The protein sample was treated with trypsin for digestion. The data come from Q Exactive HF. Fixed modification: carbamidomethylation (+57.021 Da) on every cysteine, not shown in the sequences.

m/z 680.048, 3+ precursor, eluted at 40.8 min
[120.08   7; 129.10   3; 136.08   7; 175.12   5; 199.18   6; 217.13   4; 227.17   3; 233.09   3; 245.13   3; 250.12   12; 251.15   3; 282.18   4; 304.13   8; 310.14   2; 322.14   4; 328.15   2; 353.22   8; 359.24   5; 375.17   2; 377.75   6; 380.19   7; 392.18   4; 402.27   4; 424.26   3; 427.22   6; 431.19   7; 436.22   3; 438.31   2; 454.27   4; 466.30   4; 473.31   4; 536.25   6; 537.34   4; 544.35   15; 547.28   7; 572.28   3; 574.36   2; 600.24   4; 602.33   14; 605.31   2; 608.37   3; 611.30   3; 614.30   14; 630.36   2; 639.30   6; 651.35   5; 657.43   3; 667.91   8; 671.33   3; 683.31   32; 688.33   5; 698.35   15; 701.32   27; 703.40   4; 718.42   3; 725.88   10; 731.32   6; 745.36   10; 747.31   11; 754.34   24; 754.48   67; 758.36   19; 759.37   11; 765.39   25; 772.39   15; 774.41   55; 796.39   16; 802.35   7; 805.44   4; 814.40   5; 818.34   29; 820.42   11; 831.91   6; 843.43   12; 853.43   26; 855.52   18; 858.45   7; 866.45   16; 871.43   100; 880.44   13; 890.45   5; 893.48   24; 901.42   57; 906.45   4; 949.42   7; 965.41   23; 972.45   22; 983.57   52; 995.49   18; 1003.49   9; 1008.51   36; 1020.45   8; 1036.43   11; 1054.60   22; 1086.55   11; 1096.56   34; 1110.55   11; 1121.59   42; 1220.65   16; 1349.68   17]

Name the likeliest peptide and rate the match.
1. IHEYASIGLAGATPIAALAAK (confidence 0.99)

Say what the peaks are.
129.10 is y1-H2O, 136.08 is imm Y, 251.15 is b2, 282.18 is internal-PIA, 353.22 is internal-PIAA, 377.75 is y8++, 380.19 is b3, 402.27 is y4, 427.22 is b8-H2O++, 436.22 is b8++, 466.30 is internal-PIAAL, 473.31 is y5, 537.34 is internal-PIAALA, 544.35 is y6, 614.30 is b5, 657.43 is y7, 683.31 is b6-H2O, 701.32 is b6, 754.48 is y8, 774.41 is b16-H2O++, 796.39 is b7-H2O, 814.40 is b7, 843.43 is a8, 853.43 is b8-H2O, 855.52 is y9, 871.43 is b8, 983.57 is y11
Apparently also in the isolation window: SSFAFAFYM[Oxidation]DR (2+, m/z 679.30): 175.12 is y1, 322.14 is b3, 600.24 is y4, 747.31 is y5, 818.34 is y6